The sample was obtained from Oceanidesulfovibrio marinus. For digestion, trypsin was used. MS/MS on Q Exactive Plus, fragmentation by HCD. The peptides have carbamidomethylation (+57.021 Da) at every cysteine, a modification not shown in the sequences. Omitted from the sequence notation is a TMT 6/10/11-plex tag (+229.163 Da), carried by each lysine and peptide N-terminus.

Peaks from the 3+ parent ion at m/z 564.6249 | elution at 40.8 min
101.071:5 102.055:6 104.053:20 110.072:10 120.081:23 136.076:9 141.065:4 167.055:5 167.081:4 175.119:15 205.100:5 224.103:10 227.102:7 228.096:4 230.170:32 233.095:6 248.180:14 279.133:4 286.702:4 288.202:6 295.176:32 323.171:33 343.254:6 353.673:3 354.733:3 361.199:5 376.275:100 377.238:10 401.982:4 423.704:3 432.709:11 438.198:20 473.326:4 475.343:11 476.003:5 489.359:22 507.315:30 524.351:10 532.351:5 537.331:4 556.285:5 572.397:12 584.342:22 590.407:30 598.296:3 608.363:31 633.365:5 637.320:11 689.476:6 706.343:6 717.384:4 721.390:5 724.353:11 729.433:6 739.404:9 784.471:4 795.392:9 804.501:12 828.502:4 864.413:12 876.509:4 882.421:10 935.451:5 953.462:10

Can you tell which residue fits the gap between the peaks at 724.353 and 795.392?
The difference is 71.039, which corresponds to alanine (A), residue mass 71.037.

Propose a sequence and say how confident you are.
1. FMESASAMTMK, probability 99%

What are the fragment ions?
Imm-E at 102.055 | Imm-M at 104.053 | Imm-F at 120.081 | int MT-CO at 205.100 | tag ion at 230.170 | int MT at 233.095 | y4-H2O^2 at 361.199 | y1 at 376.275 | b1 at 377.238 | y2 at 507.315 | y3 at 608.363 | b3 at 637.320 | b4-H2O at 706.343 | y4-H2O at 721.390 | b4 at 724.353 | y4 at 739.404 | b5 at 795.392 | b6-H2O at 864.413 | b6 at 882.421 | b7-H2O at 935.451 | b7 at 953.462

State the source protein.
CoA-binding protein (E8L03_07870, A0ABX6NE19), residues 226 to 236 (other genes whose proteins hold it: 1).

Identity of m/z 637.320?
What appears at m/z 637.320 is b3, namely the first 3 residues (FME), charge 1+.